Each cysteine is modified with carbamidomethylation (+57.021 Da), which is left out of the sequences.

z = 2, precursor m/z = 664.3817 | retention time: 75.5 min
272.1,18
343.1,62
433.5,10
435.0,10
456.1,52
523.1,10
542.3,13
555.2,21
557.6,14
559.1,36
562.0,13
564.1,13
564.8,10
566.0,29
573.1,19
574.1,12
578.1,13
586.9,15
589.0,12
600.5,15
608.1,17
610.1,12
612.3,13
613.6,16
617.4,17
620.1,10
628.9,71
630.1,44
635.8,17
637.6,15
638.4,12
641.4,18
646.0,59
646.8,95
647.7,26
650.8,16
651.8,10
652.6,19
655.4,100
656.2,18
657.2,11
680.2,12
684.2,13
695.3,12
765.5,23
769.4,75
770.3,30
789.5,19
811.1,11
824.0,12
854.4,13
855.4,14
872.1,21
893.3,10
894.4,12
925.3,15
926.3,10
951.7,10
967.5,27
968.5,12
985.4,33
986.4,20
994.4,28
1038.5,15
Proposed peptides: {"LSSDGVLTVIAPR": "99%"}
Calculated mass: 1326.7507 Da
Intensity explained: 39%
Backbone bonds with an ion: 8 of 12
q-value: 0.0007
Order taken from the database: L1-S2, S3-D4, G5-V6, P12-R13
Annotation:
- y2, 272.1
- y3, 343.1
- y4, 456.1
- y5, 555.2
- b6, 559.1
- y11++, 564.1
- prec-H2O++, 655.4
- y6, 656.2
- y7, 769.4
- y7 isotope, 770.3
- b9-H2O, 854.4
- y9, 925.3
- y9 isotope, 926.3
- b10-H2O, 967.5
- b10-H2O isotope, 968.5
- b10, 985.4
- b10 isotope, 986.4
- b11-H2O, 1038.5

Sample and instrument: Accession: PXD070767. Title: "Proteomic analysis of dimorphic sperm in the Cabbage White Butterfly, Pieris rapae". Organism(s): Pieris rapae rapae. Recorded for this sample: health: wild-caught adult male. Digest: trypsin. Spectra from Orbitrap Fusion Lumos, fragmentation method CID. Fragment masses are of low resolution, good to about 0.5 m/z.